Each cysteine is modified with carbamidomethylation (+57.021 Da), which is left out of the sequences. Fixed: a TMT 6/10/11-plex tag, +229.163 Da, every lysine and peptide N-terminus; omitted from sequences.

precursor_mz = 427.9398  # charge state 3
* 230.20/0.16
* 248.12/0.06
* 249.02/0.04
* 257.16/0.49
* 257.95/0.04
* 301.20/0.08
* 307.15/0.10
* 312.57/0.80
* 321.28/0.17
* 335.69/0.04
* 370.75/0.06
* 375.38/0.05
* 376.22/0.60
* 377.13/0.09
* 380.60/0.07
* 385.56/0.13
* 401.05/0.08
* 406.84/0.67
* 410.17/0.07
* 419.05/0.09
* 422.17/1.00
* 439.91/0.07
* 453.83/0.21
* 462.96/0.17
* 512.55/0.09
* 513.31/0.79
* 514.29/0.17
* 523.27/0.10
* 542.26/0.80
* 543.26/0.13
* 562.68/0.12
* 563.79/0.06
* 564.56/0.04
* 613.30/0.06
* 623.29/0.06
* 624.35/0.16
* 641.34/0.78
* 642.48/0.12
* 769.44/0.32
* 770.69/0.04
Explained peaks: {"376.22": "y1", "513.31": "y2", "257.16": "y2++", "370.75": "y4++", "301.20": "b1", "542.26": "b3", "769.44": "b5", "385.56": "b5++", "453.83": "b6++", "321.28": "b4++ or y3++", "624.35": "y3-NH3 or b4-NH3", "641.34": "y3 or b4", "422.17": "precursor-H2O+++", "377.13": "y1 13C", "543.26": "b3 13C"}
Ranking:
  AQLVQHK (prob. 99%)
Precursor error: +0.4 ppm | Intensity explained: 63% | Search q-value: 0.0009 | Protein's organism: Mus musculus | Stretches of unproven order: Q2-L3, V4-Q5

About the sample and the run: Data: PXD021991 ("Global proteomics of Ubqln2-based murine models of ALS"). Species in the dataset: Homo sapiens and Mus musculus. Protein cleavage by trypsin. Fragmented using CID. Low-resolution MS/MS; allow 0.5 m/z on fragment masses.